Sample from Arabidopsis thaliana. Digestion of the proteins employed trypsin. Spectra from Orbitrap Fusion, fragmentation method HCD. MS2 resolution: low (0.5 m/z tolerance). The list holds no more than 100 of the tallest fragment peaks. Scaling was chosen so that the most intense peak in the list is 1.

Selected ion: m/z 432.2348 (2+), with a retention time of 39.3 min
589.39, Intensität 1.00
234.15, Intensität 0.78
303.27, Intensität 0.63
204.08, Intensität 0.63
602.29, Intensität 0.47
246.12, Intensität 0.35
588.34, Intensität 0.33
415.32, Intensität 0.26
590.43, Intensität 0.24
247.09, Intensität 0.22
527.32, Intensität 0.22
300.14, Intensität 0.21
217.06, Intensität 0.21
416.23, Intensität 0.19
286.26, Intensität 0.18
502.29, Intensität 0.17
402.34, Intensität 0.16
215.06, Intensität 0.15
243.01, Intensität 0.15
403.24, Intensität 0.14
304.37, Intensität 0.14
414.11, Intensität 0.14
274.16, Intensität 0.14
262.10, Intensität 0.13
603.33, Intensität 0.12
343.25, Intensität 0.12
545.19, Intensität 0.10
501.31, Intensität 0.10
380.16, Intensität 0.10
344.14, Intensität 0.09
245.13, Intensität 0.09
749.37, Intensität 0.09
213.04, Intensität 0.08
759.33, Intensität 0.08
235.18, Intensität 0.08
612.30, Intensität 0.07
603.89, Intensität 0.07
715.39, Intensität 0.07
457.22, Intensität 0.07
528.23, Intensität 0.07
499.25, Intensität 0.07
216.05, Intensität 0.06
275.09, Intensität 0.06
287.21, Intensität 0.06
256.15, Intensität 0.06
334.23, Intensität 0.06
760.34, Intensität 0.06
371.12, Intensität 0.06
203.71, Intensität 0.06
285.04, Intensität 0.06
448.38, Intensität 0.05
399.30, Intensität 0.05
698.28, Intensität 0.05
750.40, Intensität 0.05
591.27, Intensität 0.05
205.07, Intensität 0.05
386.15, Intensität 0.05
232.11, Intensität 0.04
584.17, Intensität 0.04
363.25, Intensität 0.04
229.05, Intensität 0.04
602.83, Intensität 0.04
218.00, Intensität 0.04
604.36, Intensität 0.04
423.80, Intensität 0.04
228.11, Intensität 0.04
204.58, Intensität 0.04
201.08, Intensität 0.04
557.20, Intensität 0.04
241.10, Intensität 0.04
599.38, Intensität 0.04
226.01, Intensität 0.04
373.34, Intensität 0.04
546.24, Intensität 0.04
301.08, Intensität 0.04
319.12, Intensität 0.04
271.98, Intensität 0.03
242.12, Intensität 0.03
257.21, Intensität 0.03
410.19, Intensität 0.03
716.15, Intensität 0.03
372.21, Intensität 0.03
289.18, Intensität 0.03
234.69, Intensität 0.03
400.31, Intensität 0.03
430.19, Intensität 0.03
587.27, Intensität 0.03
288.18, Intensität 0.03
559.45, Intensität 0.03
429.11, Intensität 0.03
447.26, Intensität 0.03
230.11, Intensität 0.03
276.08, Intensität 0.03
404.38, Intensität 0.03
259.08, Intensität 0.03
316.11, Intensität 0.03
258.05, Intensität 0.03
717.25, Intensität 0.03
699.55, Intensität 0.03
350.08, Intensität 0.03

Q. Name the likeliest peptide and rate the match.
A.
1. NFGEIVGK (99%)

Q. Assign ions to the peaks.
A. y2+ (204.08) | a2+ (234.15) | b2-NH3+ (245.13) | b2+ (262.10) | y3+ (303.27) | b3+ (319.12) | y4+ (416.23) | y5-H2O+ (527.32) | y5+ (545.19) | y5+ M+1 (546.24) | y6+ (602.29) | y7+ (749.37) | y7+ M+1 (750.40)

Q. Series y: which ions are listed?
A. y2, y3, y4, y5, y6 and y7.

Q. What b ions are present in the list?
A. b2 and b3.